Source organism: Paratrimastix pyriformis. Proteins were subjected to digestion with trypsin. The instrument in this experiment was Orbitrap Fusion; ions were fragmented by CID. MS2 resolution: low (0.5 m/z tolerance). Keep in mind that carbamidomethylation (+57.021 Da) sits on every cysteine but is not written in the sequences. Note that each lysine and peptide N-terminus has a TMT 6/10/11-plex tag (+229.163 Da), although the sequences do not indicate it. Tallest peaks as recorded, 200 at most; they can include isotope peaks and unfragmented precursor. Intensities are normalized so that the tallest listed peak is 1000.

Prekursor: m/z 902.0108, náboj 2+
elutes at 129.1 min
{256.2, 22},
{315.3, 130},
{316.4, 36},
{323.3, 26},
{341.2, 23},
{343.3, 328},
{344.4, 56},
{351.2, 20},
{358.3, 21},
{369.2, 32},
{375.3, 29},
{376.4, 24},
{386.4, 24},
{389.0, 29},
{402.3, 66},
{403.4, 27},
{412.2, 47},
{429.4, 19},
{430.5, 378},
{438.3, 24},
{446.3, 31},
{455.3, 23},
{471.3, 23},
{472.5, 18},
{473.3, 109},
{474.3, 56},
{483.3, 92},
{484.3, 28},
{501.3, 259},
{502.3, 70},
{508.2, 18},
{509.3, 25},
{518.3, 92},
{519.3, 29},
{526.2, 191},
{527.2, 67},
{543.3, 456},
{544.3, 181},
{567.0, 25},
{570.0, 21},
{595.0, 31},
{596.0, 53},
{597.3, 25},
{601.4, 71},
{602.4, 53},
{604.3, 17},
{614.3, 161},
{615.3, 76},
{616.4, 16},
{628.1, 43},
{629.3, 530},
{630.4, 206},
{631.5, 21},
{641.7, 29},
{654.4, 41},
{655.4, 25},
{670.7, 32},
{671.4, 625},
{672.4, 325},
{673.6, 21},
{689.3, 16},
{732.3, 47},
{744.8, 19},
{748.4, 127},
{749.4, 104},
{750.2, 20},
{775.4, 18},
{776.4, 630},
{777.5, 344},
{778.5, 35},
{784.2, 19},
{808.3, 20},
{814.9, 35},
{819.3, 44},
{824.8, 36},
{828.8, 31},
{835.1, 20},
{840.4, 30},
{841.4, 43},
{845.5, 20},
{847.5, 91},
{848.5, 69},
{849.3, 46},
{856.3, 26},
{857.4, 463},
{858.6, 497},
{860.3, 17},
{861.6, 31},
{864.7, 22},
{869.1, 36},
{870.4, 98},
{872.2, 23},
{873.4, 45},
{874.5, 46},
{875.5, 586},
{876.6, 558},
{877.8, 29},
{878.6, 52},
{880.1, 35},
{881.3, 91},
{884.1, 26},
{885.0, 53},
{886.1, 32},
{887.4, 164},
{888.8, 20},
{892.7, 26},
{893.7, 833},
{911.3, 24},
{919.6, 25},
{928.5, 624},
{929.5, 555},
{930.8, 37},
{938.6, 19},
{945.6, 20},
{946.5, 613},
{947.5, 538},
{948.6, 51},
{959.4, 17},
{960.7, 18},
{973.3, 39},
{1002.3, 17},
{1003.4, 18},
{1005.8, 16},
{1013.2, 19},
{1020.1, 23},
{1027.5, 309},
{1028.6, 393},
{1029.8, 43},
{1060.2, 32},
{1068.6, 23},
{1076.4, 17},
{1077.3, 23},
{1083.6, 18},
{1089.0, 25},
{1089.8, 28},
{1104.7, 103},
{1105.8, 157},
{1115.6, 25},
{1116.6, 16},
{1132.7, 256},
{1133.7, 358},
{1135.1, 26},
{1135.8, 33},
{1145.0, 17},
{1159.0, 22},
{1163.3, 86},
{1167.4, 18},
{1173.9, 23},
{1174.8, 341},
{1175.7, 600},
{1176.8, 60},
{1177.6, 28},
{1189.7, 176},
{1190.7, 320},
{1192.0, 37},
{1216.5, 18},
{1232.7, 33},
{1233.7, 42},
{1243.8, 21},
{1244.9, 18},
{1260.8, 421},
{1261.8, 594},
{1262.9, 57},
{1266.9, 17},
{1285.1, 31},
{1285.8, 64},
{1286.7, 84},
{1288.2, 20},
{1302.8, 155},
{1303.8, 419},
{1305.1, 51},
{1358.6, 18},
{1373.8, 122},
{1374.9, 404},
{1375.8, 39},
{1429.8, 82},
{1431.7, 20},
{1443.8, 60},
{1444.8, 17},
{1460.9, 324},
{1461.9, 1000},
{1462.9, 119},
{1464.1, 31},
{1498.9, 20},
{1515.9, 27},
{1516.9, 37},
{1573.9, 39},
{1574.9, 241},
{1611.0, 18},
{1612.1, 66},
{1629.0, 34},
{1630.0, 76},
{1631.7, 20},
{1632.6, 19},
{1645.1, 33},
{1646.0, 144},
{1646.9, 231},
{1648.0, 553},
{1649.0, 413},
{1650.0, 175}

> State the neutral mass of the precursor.
Taking the proton mass 1.00728 off the m/z and then multiplying by 2 gives 1802.007 Da.

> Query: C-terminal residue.
That is arginine (R).

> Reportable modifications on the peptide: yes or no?
No.

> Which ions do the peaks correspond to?
y(3) +SLR 375.3, y(4) +A 446.3, y(5) +P 543.3, y(6) +A 614.3, y(7) +G 671.4, y(8) +W 857.4, y(9) +A 928.5, y(10) +V 1027.5, y(11) +F 1174.8, y(12) +Q 1302.8, y(13) +A 1373.8, y(14) +S 1460.9, b(1) +L 343.3, b(3) +SA 501.3, b(4) +Q 629.3, b(5) +F 776.4, b(6) +V 875.5, b(7) +A 946.5, b(8) +W 1132.7, b(9) +G 1189.7, b(10) +A 1260.8, b(13) +PAS 1515.9, b(14) +L 1629.0, y(5)-NH3 526.2, y(7)-NH3 654.4, y(8)-NH3 840.4, b(2)-H2O 412.2, b(3)-H2O 483.3, b(8)-NH3 1115.6, a(1) 315.3, a(2) 402.3, a(3) 473.3, a(4) 601.4, a(5) 748.4, a(6) 847.5, a(8) 1104.7, a(10) 1232.7, b(3)-H2O 13C 484.3, b(3) 13C 502.3, y(5)-NH3 13C 527.2, y(5) 13C 544.3, y(6) 13C 615.3, b(4) 13C 630.4, y(7) 13C 672.4, b(5) 13C 777.5, b(8)-NH3 13C 1116.6

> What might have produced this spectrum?
LSAQFVAWGAPASLR 99%

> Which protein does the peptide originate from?
NADH-dependent butanol dehydrogenase A (PAPYR_276, A0ABQ8UVA6), residues 329 to 343.